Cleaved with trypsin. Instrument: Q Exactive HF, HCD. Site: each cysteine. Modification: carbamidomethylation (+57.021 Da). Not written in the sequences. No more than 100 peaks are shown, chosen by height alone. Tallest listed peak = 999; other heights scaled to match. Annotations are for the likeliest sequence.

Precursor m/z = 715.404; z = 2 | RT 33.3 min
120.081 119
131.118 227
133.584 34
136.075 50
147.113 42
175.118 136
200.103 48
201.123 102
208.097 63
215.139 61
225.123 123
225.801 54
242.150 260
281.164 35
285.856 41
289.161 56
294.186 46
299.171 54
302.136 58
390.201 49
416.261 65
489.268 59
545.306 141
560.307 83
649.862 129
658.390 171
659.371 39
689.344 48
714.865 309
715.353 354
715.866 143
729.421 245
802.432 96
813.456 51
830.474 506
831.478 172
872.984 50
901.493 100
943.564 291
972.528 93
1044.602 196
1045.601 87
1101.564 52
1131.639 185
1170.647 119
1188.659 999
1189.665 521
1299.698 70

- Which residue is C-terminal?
  That is arginine (R).

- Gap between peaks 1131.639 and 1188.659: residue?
  The spacing comes out at 57.020. That corresponds to glycine (G), residue mass 57.021.

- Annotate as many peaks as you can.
  y11	1188.659
y11 isotope	1189.665
y7	830.474
y8	943.564
b2	242.150
y6	729.421
y9	1044.602
y10	1131.639
y7 isotope	831.478
y5	658.390
y4	545.306
y1	175.118
y12-H2O^2	649.862
b2-NH3	225.123
y11-H2O	1170.647
y9 isotope	1045.601
y12-NH3	1299.698
y3	416.261
int. TL	215.139
b3	299.171
y7-NH3	813.456
b3-H2O	281.164

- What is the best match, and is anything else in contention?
  LQGSTLTALELQR, 0.99

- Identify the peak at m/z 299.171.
  Ion: b3. m/z: 299.171. Corresponds to the first 3 residues (LQG), charge 1+.

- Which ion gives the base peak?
  The signal at m/z 1188.659 corresponds to y11, namely the last 11 residues (GSTLTALELQR), charge 1+.

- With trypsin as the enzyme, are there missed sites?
  No missed cleavages.

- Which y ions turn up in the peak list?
  y1, y3, y4, y5, y6, y7, y8, y9, y10 and y11.